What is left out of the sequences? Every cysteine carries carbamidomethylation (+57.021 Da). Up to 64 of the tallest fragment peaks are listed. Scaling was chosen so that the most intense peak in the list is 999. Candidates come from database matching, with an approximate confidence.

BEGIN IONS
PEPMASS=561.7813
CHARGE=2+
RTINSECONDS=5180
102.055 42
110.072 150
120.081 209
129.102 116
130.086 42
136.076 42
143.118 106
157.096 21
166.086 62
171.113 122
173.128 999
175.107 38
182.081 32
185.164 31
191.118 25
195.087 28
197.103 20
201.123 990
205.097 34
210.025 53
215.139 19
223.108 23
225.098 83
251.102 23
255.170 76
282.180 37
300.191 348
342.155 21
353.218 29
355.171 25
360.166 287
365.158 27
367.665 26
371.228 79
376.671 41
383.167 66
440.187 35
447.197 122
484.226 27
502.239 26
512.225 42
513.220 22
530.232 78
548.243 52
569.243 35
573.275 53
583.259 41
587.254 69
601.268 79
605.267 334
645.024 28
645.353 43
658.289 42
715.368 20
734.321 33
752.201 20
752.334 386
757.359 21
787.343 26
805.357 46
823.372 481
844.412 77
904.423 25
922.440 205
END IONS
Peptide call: SLVAFGTSHGF
P(correct): 0.99
Share of listed intensity explained: 82% | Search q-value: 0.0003 | Protein match: Lethal(2) giant larvae protein homolog 1 (LLGL1, Q15334) | Location: 611-621 | Neutral mass: 1121.548 Da | Residues the ladder does not order: S1-L2
Identified fragments:
173.128: a2
201.123: b2
823.372: y8
752.334: y7
300.191: b3
605.267: y6
360.166: y3
120.081: F immonium
922.440: y9
110.072: H immonium
171.113: internal-VA
447.197: y4
143.118: internal-VA-CO
225.098: internal-SH
371.228: b4
530.232: y5-H2O
587.254: y6-H2O
383.167: internal-GTSH
166.086: y1
548.243: y5
805.357: y8-H2O
376.671: y7++
282.180: b3-H2O
205.097: y2-H2O
734.321: y7-H2O
353.218: b4-H2O
195.087: internal-HG
367.665: y7-H2O++
904.423: y9-H2O
223.108: y2
342.155: y3-H2O
197.103: internal-SH-CO

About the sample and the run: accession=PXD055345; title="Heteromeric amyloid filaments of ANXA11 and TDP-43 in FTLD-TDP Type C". Organism: Homo sapiens. The digesting enzyme was chymotrypsin. Instrument: Q Exactive Plus; fragmentation: HCD.